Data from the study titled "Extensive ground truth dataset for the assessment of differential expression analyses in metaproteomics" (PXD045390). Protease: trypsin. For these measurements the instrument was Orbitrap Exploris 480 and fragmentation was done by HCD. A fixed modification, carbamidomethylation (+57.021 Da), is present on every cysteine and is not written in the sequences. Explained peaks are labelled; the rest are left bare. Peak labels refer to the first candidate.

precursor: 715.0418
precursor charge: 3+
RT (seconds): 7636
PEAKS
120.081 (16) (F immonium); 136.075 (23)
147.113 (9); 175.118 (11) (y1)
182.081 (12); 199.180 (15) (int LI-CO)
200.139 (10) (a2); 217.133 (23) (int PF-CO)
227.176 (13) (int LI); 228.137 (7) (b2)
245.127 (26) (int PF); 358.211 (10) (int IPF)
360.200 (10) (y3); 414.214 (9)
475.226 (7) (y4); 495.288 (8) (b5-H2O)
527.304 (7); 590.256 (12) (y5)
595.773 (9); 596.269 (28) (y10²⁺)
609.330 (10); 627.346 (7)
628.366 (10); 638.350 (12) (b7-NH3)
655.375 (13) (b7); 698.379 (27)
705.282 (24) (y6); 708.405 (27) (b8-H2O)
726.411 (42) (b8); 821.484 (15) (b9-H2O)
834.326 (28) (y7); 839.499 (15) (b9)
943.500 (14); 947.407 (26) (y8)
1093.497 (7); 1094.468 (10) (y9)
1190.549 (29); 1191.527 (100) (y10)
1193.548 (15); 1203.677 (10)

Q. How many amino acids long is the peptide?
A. Residues: 20.

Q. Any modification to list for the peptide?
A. Modified: yes (deamidation on N15).

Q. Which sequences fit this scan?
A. QVVSVAAALIPFLEN(deam)DDANR
Estimated confidence: very strong, 99%

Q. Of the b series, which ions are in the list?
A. b2, b7, b8 and b9.

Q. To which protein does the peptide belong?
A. DNA-directed RNA polymerase subunit beta (rpoB, Q1MIE9, Rhizobium johnstonii), residues 669 to 688 (other genes whose proteins hold it: 1).